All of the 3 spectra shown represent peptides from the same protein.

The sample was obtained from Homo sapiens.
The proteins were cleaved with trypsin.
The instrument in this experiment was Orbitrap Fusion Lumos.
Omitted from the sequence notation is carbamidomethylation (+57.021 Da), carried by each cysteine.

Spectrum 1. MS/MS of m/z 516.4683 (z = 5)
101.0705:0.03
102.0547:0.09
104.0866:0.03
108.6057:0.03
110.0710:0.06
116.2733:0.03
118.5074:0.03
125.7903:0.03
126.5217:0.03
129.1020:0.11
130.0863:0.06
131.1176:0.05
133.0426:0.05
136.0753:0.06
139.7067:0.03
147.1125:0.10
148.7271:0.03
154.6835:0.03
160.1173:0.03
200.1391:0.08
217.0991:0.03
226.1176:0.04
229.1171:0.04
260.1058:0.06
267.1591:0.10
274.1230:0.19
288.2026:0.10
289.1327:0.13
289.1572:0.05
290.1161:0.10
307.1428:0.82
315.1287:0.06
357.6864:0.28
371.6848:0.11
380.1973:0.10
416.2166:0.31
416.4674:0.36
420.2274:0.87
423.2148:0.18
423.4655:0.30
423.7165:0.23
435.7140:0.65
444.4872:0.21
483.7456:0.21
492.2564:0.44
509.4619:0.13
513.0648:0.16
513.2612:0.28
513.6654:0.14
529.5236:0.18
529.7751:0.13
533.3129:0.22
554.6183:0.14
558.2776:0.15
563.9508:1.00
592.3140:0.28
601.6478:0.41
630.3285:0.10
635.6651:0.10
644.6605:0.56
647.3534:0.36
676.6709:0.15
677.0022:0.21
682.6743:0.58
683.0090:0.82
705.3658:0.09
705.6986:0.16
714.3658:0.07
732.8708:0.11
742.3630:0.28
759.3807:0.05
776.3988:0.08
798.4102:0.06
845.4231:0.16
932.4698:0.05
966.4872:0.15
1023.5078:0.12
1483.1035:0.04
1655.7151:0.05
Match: ADRVYHQLMGHRPQLENLLCK
Probability: 99%
Peak annotations: imm. Q = 101.0705, imm. E = 102.0547, imm. H = 110.0710, y1-H2O = 129.1020, y1-NH3 = 130.0863, imm. C(cam) = 133.0426, imm. Y = 136.0753, y1 = 147.1125, internal PQ = 226.1176, y4(2+) = 267.1591, internal LC = 274.1230, y2-H2O = 289.1327, y2-NH3 = 290.1161, y2 = 307.1428, b6(2+) = 371.6848, y3 = 420.2274, b7(2+) = 435.7140, b8-NH3(2+) = 483.7456, b8(2+) = 492.2564, prec-NH3(5+) = 513.0648, prec-NH3(5+) 13C = 513.2612, y4 = 533.3129, b14(3+) = 563.9508, b15(3+) = 601.6478, y5-NH3 = 630.3285, b16(3+) = 644.6605, y5 = 647.3534, b17(3+) = 682.6743, b17(3+) 13C = 683.0090, a6 = 714.3658, b12(2+) = 732.8708, b6 = 742.3630, y6 = 776.3988, y13(2+) = 798.4102, b14(2+) = 845.4231, b16(2+) = 966.4872, b17(2+) = 1023.5078

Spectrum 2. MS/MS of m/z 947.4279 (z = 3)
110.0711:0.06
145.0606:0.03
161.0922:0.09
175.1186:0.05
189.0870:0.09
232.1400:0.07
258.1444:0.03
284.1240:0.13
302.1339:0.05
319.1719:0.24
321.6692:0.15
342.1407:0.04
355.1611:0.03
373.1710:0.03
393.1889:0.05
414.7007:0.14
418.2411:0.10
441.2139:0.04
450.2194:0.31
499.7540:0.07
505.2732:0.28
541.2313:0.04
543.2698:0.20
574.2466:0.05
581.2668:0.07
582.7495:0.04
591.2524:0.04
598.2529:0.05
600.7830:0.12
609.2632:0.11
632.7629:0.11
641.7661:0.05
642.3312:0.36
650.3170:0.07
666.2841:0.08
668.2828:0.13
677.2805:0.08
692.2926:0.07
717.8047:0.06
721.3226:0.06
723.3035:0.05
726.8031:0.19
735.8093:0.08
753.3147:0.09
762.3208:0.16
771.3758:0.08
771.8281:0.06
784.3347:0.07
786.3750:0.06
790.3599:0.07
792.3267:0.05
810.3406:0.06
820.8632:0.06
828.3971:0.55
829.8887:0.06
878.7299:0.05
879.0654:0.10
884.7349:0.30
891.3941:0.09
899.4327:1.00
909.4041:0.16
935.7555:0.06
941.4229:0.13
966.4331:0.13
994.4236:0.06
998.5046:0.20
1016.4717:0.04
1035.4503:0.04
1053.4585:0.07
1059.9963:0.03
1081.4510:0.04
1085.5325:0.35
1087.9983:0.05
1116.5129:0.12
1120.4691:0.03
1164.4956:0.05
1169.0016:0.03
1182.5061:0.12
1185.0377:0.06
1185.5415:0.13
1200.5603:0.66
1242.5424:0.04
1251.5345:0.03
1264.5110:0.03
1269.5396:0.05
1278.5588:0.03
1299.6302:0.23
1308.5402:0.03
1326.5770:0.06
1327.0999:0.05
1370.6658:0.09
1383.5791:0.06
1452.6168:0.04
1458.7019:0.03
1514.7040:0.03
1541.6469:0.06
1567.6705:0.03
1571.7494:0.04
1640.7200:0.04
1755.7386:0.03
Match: TSPADHGGSVGSESGGSAVDSVAGEHSVSGR
Probability: 99%
Peak annotations: imm. H = 110.0711, internal GS = 145.0606, a2 = 161.0922, y1 = 175.1186, b2 = 189.0870, y2 = 232.1400, a3 = 258.1444, internal PAD = 284.1240, internal VDS = 302.1339, y3 = 319.1719, y6(2+) = 321.6692, internal VGSE = 373.1710, y8(2+) = 414.7007, y4 = 418.2411, y9-H2O(2+) = 441.2139, y9(2+) = 450.2194, y10(2+) = 499.7540, y5 = 505.2732, y11(2+) = 543.2698, a6 = 581.2668, b13-H2O(2+) = 582.7495, b6-H2O = 591.2524, y12(2+) = 600.7830, b6 = 609.2632, y6 = 642.3312, y13(2+) = 650.3170, b7 = 666.2841, b16(2+) = 692.2926, b8 = 723.3035, b17-H2O(2+) = 726.8031, b17(2+) = 735.8093, b18-H2O(2+) = 762.3208, y7 = 771.3758, y17(2+) = 786.3750, b9-H2O = 792.3267, b9 = 810.3406, b19(2+) = 820.8632, y8 = 828.3971, y18(2+) = 829.8887, y29(3+) = 884.7349, b10-H2O = 891.3941, y9 = 899.4327, b10 = 909.4041, prec-H2O(3+) = 941.4229, b11 = 966.4331, y10 = 998.5046, b24(2+) = 1035.4503, b12 = 1053.4585, y11 = 1085.5325, y24(2+) = 1087.9983, y25(2+) = 1116.5129, b13-H2O = 1164.4956, b13 = 1182.5061, y26(2+) = 1185.0377, y26(2+) 13C = 1185.5415, y12 = 1200.5603, y27(2+) = 1242.5424, b14-H2O = 1251.5345, b14 = 1269.5396, y13 = 1299.6302, b15-H2O = 1308.5402, y14 = 1370.6658, b16 = 1383.5791, y16 = 1514.7040, b18 = 1541.6469, y17 = 1571.7494, b19 = 1640.7200, b20 = 1755.7386

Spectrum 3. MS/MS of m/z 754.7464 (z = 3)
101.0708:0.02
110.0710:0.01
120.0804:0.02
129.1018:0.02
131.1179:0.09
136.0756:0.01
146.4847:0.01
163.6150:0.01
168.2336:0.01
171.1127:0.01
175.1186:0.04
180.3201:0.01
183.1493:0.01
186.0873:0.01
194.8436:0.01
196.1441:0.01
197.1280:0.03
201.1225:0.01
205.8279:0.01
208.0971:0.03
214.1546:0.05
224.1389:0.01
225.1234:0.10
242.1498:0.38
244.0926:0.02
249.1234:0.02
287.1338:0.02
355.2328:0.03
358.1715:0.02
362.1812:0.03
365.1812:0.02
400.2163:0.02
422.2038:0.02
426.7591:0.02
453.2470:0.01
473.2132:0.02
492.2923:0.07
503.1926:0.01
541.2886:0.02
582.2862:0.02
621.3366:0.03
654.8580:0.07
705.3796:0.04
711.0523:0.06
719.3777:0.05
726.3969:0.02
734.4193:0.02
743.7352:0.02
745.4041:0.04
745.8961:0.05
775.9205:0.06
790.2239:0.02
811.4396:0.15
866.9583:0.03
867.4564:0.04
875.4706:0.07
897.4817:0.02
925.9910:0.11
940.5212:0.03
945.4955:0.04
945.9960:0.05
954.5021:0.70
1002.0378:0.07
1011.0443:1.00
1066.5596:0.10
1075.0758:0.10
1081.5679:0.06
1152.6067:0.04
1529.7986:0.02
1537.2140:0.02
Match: IQIGTQAIERAPSYIEIFGR
Probability: 99%
Peak annotations: imm. Q = 101.0708, imm. F = 120.0804, imm. Y = 136.0756, internal IG = 171.1127, y1 = 175.1186, a2 = 214.1546, b2-H2O = 224.1389, b2-NH3 = 225.1234, b2 = 242.1498, internal GTQ = 287.1338, b3 = 355.2328, internal GTQA = 358.1715, y3-NH3 = 362.1812, internal QIGT = 400.2163, y4 = 492.2923, y9(2+) = 541.2886, y5 = 621.3366, y11(2+) = 654.8580, y12(2+) = 719.3777, y6 = 734.4193, y13(2+) = 775.9205, y14(2+) = 811.4396, y15-NH3(2+) = 866.9583, y15-NH3(2+) 13C = 867.4564, y15(2+) = 875.4706, y7 = 897.4817, y16(2+) = 925.9910, y17-H2O(2+) = 945.4955, y17-NH3(2+) = 945.9960, y17(2+) = 954.5021, y18-H2O(2+) = 1002.0378, y18(2+) = 1011.0443, y19-NH3(2+) = 1066.5596, y19(2+) = 1075.0758, y9 = 1081.5679, y10 = 1152.6067

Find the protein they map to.
E3 ubiquitin-protein ligase UBR4 (UBR4, Q5T4S7).